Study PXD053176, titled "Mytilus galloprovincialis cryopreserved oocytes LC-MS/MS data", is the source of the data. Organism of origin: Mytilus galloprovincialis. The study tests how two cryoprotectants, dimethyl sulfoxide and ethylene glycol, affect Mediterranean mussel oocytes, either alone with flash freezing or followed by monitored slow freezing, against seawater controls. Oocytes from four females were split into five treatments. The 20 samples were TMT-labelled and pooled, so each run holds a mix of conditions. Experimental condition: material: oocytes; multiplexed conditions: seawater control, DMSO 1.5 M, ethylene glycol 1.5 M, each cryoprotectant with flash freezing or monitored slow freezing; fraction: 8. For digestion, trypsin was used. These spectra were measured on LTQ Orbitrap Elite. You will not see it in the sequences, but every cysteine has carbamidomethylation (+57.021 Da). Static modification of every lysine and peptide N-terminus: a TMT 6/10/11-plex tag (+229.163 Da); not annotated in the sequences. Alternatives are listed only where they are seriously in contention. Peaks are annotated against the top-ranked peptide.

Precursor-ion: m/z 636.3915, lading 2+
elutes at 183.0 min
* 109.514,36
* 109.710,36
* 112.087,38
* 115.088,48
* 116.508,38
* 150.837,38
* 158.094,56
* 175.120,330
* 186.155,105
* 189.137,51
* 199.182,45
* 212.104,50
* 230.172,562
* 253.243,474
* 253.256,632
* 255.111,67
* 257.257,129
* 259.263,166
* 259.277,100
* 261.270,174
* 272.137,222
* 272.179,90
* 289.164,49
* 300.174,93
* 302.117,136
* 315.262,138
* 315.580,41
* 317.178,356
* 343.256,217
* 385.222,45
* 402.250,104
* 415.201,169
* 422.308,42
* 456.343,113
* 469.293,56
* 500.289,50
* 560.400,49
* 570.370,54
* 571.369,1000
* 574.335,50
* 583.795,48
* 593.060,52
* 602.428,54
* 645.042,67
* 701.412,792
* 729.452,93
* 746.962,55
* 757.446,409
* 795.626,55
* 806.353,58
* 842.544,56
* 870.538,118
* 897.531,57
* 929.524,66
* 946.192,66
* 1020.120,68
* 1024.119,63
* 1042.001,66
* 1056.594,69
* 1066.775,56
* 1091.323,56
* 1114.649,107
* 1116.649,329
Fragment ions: y1 +R at 175.12, y2 +N at 289.16, y3 +I at 402.25, y5 +WL at 701.41, y7 +LD at 929.52, b1 +L at 343.26, b2 +L at 456.34, b3 +D at 571.37, b4 +W at 757.45, b5 +L at 870.54, y1-NH3 at 158.09, y2-NH3 at 272.14, y3-NH3 at 385.22, a1 at 315.26, a4 at 729.45, a5 at 842.54, int(WL-CO) at 272.18, int(WL) at 300.17, int(DW) at 302.12, int(LDW) at 415.20, imm R-NH3 at 112.09, whole tag at 230.17
Likeliest peptide: LLDWLINR, probability 0.99
Modifications: only the fixed ones | Elemental formula: C57[13C]4H99N14[15N]O14 | Calculated mass: 1270.7600 Da | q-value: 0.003 | Protein match: CDK5 regulatory subunit-associated protein 3 (MGAL_10B062209, A0A8B6FUI6) | Location: 21-28 | Taxon: Mytilus galloprovincialis | Order not shown by the fragments: none